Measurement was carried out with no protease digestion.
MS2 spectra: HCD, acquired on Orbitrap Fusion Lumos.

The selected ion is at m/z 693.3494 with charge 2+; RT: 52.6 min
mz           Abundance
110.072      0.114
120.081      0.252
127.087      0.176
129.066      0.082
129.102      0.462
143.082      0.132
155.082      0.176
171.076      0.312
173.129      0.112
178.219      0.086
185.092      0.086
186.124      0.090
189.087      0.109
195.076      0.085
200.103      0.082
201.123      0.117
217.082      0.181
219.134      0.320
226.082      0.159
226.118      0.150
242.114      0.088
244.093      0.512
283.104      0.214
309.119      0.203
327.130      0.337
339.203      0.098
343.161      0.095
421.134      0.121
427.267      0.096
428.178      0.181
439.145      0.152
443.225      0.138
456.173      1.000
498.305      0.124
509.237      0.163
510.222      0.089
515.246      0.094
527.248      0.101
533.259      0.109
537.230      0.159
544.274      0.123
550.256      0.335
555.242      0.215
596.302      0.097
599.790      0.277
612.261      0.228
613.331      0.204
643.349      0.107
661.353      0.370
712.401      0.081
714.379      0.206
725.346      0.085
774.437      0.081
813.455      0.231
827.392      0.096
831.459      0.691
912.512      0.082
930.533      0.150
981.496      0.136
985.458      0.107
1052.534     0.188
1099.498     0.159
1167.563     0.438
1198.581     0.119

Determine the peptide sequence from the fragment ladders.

The neutral mass of the precursor (m/z 693.3494, 2+) is 1384.684 Da.

Start at 19.018 (water plus a proton) and follow the y series from the C-terminus:
y2 219.134: +200.116 = maybe L/I + S, or T + V; order not shown
y ion 533.259: +314.125 = maybe Q + W; order not shown
y ion 661.353: +128.094 = K
y ion 774.437: +113.084 = L/I
y ion 831.459: +57.022 = G
y ion 930.533: +99.074 = V
The whole peptide (MH+) lies 455.16 above the last y ion, matching a gap of unknown composition

b series, reading in from the N-terminus, initial value a proton (1.007):
b ion 327.130: +326.123 = perhaps Y + Y
b ion 456.173: +129.043 = E
b ion 555.242: +99.069 = V
b ion 612.261: +57.019 = G
b ion 725.346: +113.085 = L/I
b ion 981.496: +256.150 = maybe K + Q; order not shown
b ion 1052.534: +71.038 = A
b ion 1167.563: +115.029 = D
MH+ - H2O - last b ion: 200.12 = maybe L/I + S, or T + V; order not shown

Joining the ladders at b 981.496 and y 533.259: 128.06 = Q

From these steps alone: [326.123]EVGLKQAD[200.116]. L = Leu or Ile.

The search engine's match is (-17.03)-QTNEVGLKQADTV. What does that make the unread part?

326.123 Da is (-17.03)-QTN, whose residues add up to 326.123.
200.116 Da is TV, whose residues add up to 200.116.
The peptide's calculated mass is 1384.683 Da.

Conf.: firm
Fragment ions: 219.134 y2+; 533.259 y5+; 661.353 y6+; 774.437 y7+; 831.459 y8+; 930.533 y9+; 327.130 b3+; 456.173 b4+; 555.242 b5+; 612.261 b6+; 725.346 b7+; 981.496 b9+; 1052.534 b10+; 1167.563 b11+; 201.123 y2-H2O+; 515.246 y5-H2O+; 643.349 y6-H2O+; 813.455 y8-H2O+; 912.512 y9-H2O+; 195.076 b2-H2O+; 309.119 b3-H2O+; 439.145 b4-NH3+; 537.230 b5-H2O+; 185.092 a2+; 428.178 a4+; 527.248 a5+; 189.087 internal DT-CO; 200.103 internal QA; 217.082 internal DT; 226.082 internal NE-H2O; 244.093 internal NE; 343.161 internal NEV; 427.267 internal GLKQ; 443.225 internal KQAD